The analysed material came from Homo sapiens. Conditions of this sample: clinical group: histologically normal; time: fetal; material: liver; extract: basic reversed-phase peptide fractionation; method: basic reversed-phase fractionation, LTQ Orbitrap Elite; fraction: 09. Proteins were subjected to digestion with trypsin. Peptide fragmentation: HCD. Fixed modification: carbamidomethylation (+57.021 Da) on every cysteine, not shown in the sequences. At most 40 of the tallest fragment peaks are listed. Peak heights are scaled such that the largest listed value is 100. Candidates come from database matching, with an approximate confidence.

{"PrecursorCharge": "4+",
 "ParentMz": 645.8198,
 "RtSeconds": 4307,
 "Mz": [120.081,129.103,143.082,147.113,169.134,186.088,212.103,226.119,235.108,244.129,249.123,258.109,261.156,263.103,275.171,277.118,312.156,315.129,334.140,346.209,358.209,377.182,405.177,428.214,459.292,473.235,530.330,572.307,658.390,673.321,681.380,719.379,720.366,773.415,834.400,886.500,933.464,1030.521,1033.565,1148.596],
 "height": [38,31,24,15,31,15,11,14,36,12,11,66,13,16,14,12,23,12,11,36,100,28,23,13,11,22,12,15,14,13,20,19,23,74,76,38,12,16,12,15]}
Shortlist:
* DKGTM(ox)LGKIEFEGQPVDFVDPNK (90%)
Elemental formula: C114H178N28O38S
Share of listed intensity explained: 44%
Backbone bonds with an ion: 10 of 22
From protein: Carbamoyl-phosphate synthase [ammonia], mitochondrial (CPS1, P31327)
Position in protein: 175-197
Protein's organism: Homo sapiens
Peaks accounted for:
* 120.081 = imm F
* 129.103 = y1-H2O
* 147.113 = y1
* 226.119 = b2-H2O
* 244.129 = b2
* 261.156 = y2
* 312.156 = int PVD
* 315.129 = int EGQ
* 334.140 = int FEG
* 358.209 = y3
* 473.235 = y4
* 572.307 = y5
* 673.321 = int PVDFVD
* 719.379 = y6
* 834.400 = y7
* 933.464 = y8
* 1030.521 = y9